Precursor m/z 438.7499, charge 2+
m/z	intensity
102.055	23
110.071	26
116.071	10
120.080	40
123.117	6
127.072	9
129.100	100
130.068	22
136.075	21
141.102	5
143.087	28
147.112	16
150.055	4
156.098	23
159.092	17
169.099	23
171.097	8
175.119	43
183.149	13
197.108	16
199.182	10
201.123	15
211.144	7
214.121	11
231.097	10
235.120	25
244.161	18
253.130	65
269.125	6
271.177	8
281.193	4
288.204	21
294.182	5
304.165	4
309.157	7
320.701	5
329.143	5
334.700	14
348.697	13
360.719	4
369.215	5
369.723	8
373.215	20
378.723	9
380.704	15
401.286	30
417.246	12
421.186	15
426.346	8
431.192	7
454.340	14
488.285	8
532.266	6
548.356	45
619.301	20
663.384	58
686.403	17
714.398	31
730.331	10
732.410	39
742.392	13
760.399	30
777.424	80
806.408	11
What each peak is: 120.08 (immonium F) | 175.12 (y(1)) | 214.12 (b(2)) | 271.18 (y(2)-NH3) | 288.20 (y(2)) | 329.14 (b(3)) | 380.70 (y(6)-NH3 2+) | 401.29 (y(3)) | 548.36 (y(4)) | 663.38 (y(5)) | 760.40 (y(6)-NH3) | 777.42 (y(6))
Best candidate: VNDFIIR 0.98
Precursor error: -1.4 ppm
Share of listed intensity explained: 32%
Bonds covered: 6 of 6
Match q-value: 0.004
Order not shown by the fragments: none

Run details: The digesting enzyme was trypsin.